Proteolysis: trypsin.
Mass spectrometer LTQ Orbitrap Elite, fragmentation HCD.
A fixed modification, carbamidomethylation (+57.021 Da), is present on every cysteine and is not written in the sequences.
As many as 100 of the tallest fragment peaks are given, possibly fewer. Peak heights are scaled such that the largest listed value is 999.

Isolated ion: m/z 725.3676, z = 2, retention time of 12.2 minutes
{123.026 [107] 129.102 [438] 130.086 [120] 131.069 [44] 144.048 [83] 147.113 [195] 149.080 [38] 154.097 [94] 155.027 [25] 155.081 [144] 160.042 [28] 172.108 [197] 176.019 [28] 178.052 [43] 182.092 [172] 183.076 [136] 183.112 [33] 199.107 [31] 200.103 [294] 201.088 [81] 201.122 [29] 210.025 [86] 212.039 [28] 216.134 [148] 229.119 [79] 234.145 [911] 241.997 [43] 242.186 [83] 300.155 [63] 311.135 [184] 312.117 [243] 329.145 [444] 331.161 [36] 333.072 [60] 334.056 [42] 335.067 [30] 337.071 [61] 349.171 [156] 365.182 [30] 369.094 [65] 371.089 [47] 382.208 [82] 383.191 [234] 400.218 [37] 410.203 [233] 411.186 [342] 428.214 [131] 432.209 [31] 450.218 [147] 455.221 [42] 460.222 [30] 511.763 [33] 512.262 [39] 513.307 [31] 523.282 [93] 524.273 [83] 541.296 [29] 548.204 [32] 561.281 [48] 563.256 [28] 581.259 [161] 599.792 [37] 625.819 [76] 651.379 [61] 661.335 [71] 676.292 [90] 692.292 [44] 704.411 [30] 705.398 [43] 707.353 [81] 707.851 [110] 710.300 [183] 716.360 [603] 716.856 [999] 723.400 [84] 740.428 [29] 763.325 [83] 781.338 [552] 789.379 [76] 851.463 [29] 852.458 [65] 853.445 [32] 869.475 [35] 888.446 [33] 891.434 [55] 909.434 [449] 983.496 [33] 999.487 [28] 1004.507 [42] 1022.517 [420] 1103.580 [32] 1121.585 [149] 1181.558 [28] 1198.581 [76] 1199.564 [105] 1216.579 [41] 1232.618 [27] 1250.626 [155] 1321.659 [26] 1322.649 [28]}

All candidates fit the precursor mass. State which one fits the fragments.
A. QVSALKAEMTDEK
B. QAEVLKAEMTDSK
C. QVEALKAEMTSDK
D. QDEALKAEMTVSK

The answer is B. Per candidate, the matched b and y ions number 3 for A, 23 for B, 16 for C and 6 for D.

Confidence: 99%
Peak annotations: 147.113 y1; 234.145 y2; 349.171 y3; 450.218 y4; 581.259 y5; 710.300 y6; 781.338 y7; 909.434 y8; 455.221 y8++; 1022.517 y9; 511.763 y9++; 1121.585 y10; 1250.626 y11; 625.819 y11++; 1321.659 y12; 661.335 y12++; 200.103 b2; 329.145 b3; 428.214 b4; 541.296 b5; 740.428 b7; 869.475 b8; 1216.579 b11; 129.102 y1-H2O; 130.086 y1-NH3; 216.134 y2-H2O; 331.161 y3-H2O; 432.209 y4-H2O; 692.292 y6-H2O; 763.325 y7-H2O; 1004.507 y9-H2O; 1103.580 y10-H2O; 1232.618 y11-H2O; 182.092 b2-H2O; 183.076 b2-NH3; 311.135 b3-H2O; 312.117 b3-NH3; 410.203 b4-H2O; 411.186 b4-NH3; 523.282 b5-H2O; 524.273 b5-NH3; 651.379 b6-H2O; 723.400 b7-NH3; 851.463 b8-H2O; 1198.581 b11-H2O; 1199.564 b11-NH3; 599.792 b11-H2O++; 172.108 a2; 400.218 a4; 716.360 prec-H2O++; 716.856 prec-NH3++; 201.088 internal-AE; 201.122 internal-EV-CO; 229.119 internal-EV; 242.186 internal-LK; 300.155 internal-AEV; 460.222 internal-KAEM; 512.262 y9++ isotope